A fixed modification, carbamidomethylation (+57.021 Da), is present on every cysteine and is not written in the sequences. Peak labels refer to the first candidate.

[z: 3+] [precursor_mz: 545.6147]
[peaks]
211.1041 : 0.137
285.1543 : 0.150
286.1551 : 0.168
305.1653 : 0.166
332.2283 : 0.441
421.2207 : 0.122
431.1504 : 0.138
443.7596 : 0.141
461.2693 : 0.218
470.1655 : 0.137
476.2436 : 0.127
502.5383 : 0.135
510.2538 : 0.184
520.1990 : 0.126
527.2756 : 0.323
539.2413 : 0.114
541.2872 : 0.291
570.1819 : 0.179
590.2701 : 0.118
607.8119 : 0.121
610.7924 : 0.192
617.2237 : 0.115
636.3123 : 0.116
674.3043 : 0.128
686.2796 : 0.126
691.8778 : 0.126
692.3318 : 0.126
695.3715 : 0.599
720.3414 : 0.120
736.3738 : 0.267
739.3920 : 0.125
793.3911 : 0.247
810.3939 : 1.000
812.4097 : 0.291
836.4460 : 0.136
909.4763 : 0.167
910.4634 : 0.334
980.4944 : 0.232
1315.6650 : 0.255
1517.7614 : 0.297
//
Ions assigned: y(3) at 332.2283 | y(4) at 461.2693 | y(6) at 695.3715 | y(7) at 810.3939 | y(8) at 909.4763 | y(9) at 980.4944 | b(3) at 285.1543 | b(5) at 527.2756 | y(11)-NH3++ at 610.7924 | y(14)-H2O at 1517.7614 | b(2)-NH3 at 211.1041 | b(5)-NH3 at 510.2538
Putative peptide: VQGLEQAVDSFEGKK
ID confidence: very strong, 99%
PTMs: none
Precursor mass error: -5.4 ppm
Backbone bonds with an ion: 8 of 14
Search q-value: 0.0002
Source protein: BAG family molecular chaperone regulator 3 (Bag3, Q9JLV1)
Order not fixed by the main ion series: V1-G3, L4-E5, S10-F11, G13-K15

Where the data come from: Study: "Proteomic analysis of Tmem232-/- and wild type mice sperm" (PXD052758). The sample originates from Mus musculus. Recorded for this sample: material: sperm from caudal epididymis; time: 8 weeks old; multiplexed genotypes: Tmem232 knockout and wild type. Protein digestion was performed with trypsin. Mass spectrometer used: timsTOF Pro. Note that fragments of known charge are reported as if singly charged.